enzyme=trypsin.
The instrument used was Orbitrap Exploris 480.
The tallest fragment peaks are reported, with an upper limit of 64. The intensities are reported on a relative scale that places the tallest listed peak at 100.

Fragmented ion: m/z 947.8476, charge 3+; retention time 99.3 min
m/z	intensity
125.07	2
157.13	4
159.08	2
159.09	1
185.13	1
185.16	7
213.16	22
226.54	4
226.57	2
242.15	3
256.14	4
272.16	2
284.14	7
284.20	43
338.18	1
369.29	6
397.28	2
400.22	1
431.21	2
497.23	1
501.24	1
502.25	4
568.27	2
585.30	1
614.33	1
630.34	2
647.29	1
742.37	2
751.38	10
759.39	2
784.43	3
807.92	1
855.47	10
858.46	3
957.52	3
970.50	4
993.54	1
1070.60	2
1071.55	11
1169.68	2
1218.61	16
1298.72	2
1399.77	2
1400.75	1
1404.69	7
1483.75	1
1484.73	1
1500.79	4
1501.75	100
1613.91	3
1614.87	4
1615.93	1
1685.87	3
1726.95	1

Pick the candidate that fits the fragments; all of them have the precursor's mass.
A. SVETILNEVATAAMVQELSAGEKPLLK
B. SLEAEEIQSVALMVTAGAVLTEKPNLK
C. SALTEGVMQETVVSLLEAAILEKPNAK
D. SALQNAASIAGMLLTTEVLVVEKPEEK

SALQNAASIAGMLLTTEVLVVEKPEEK, option D.

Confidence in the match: firm, 99%
Interpreted peaks:
y15-NH3^2: 855.47
y4: 502.25
y13: 1500.79
y7: 858.46
y14: 1613.91
y8: 957.52
y9: 1070.60
y12: 1399.77
y5: 630.34
y6: 759.39
b3: 272.16
b2: 159.08
y6-NH3: 742.37
y10: 1169.68
y11: 1298.72
b6-NH3: 568.27
y18^2: 993.54
b6: 585.30
b5-NH3: 497.23
y15: 1726.95
b4: 400.22